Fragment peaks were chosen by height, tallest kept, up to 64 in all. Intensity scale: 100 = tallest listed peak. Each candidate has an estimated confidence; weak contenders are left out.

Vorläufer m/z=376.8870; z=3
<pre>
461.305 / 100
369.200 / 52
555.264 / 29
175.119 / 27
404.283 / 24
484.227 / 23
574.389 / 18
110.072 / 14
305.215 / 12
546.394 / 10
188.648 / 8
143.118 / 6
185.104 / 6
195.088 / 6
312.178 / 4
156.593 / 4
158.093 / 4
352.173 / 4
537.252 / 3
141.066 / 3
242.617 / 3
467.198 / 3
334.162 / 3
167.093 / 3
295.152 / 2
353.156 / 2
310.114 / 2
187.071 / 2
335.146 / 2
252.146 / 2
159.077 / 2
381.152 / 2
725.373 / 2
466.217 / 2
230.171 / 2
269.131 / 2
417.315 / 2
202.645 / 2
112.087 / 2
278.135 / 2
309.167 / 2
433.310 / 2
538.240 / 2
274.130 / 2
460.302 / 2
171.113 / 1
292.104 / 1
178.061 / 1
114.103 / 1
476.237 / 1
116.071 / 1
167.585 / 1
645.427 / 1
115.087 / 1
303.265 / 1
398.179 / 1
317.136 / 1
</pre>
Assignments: 110.072 is Imm-H, 112.087 is Imm-R-NH3, 143.118 is internal GI-CO, 156.593 is y2^2, 158.093 is y1-NH3, 159.077 is internal AD-CO, 167.093 is internal GH-CO, 171.113 is internal GI, 175.119 is y1, 185.104 is y3^2, 187.071 is internal AD, 195.088 is internal GH, 242.617 is y4^2, 269.131 is y5-H2O^2, 278.135 is y5^2, 295.152 is y2-NH3, 305.215 is intact tag, 310.114 is internal DGH, 312.178 is y2, 352.173 is y3-NH3, 369.200 is y3, 381.152 is internal ADGH, 404.283 is b1, 433.310 is a2, 461.305 is b2, 466.217 is y4-H2O, 467.198 is y4-NH3, 484.227 is y4, 537.252 is y5-H2O, 538.240 is y5-NH3, 546.394 is a3, 555.264 is y5, 574.389 is b3, 645.427 is b4, 725.373 is y7
Candidate sequences: {"(tmtpro)-VGIADGHR": "confident, 99%"}
Matched intensity: 90%
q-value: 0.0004
Species: Homo sapiens
Precursor neutral mass: 1127.639 Da

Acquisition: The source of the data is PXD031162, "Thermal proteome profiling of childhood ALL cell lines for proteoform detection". Species sampled: Homo sapiens. Cells heated 3 min at 8 temperatures (41–63 °C), freeze-thaw lysis, soluble fraction digested with Lys-C/trypsin, TMTpro 16-plex labeled (two cell lines per set), HiRIEF fractionation (pI 3-10), nanoLC C18 on Q Exactive HF, DDA top5 HCD. The protease here was trypsin. Spectra were recorded on Q Exactive HF using HCD fragmentation.